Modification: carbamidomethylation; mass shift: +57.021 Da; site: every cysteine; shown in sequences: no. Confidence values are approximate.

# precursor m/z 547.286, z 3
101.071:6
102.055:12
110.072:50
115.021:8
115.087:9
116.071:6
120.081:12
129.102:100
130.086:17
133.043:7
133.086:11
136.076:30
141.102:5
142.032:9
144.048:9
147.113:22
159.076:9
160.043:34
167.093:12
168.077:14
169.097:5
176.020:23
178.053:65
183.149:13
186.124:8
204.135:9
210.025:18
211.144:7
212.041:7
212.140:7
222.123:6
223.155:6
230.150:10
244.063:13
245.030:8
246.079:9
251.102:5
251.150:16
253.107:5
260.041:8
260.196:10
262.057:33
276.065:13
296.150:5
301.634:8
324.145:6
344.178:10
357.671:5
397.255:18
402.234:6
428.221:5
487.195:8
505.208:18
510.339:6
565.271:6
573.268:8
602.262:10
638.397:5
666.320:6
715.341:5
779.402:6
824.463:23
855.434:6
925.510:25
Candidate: TKCDPLTGEQLHLK (99%)
Mods: only the fixed ones
Backbone bonds with an ion: 10 of 13
From protein: Uncharacterized protein (BOX15_Mlig007489g2, A0A267ETH5)
Species: Macrostomum lignano
Measured neutral mass: 1638.836 Da
Order not fixed by the main ion series: T1-K2, C3-D4, G8-E9
Fragment ions:
- y1, 147.11
- y2, 260.20
- y3, 397.26
- y4, 510.34
- y5, 638.40
- y7, 824.46
- y8, 925.51
- b2, 230.15
- b4, 505.21
- b4^2, 253.11
- b5, 602.26
- b5^2, 301.63
- b6, 715.34
- y1-H2O, 129.10
- y1-NH3, 130.09
- b2-H2O, 212.14
- b4-H2O, 487.20
- immonium Q, 101.07
- immonium E, 102.06
- immonium H, 110.07
- immonium C(cam), 133.04

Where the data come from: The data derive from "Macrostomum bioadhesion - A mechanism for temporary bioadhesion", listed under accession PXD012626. The sample analysed here came from Macrostomum lignano. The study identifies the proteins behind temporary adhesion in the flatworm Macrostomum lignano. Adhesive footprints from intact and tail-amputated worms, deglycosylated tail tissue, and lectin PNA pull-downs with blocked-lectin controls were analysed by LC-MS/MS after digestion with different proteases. Sample conditions: strain: DV1; material: adhesive footprints. Protease used: trypsin. Instrument used: Q Exactive. Fragmentation used: HCD.